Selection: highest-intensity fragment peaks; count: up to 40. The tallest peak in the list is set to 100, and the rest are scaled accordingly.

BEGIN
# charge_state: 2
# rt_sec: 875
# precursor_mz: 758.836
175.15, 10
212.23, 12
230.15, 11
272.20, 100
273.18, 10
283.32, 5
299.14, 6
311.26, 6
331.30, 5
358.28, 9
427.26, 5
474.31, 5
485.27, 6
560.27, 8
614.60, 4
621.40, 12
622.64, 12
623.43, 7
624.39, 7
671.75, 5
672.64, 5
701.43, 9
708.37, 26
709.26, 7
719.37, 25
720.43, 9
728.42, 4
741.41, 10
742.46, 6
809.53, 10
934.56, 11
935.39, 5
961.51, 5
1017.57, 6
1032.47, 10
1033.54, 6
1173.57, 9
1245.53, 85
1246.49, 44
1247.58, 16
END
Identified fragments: [(175.15, "y1"), (272.20, "y2"), (708.37, "b7"), (809.53, "y7"), (1245.53, "b12"), (1246.49, "b12 isotope")]
Putative IDs:
1. VEGTPSDPNPNDPR + a sodium ion in place of a proton (+21.982 Da) (site open) | 40%
2. another sequence or form | 60%
Measured neutral mass: 1515.657 Da

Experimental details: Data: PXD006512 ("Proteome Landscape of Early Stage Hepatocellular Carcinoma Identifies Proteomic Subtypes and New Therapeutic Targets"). Source species: Homo sapiens. The proteins underwent trypsin digestion. Instrument: Orbitrap Fusion; fragmentation: HCD. Fragment m/z values are accurate only to about 0.5.